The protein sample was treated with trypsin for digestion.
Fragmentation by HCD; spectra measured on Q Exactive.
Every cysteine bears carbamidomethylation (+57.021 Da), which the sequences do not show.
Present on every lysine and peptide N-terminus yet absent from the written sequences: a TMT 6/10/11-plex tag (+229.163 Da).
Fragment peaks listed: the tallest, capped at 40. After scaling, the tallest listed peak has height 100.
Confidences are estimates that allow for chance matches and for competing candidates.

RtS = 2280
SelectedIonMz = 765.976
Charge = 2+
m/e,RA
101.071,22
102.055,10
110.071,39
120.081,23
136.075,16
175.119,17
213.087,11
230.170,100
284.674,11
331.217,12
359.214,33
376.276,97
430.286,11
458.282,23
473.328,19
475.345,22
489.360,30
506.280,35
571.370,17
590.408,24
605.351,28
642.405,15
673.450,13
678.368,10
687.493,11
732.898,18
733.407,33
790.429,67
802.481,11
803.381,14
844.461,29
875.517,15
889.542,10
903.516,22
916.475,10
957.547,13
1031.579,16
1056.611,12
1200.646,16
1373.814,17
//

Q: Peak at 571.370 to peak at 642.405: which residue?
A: A difference of 71.035 is observed; it matches alanine (A), residue mass 71.037.

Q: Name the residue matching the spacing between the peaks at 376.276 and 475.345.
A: Peak-to-peak difference 99.069; matches valine (V), residue mass 99.068.

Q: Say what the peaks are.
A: 376.276 y1 +K, 475.345 y2 +V, 687.493 y4 +LV, 359.214 b1 +E, 458.282 b2 +V, 571.370 b3 +L, 642.405 b4 +A, 844.461 b6 +SD, 957.547 b7 +L, 1056.611 b8 +V, 331.217 a1, 430.286 a2, 102.055 imm. E, 230.170 whole tag

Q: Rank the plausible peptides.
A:
- EVLASDLVVK, 0.99

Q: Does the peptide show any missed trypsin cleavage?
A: None.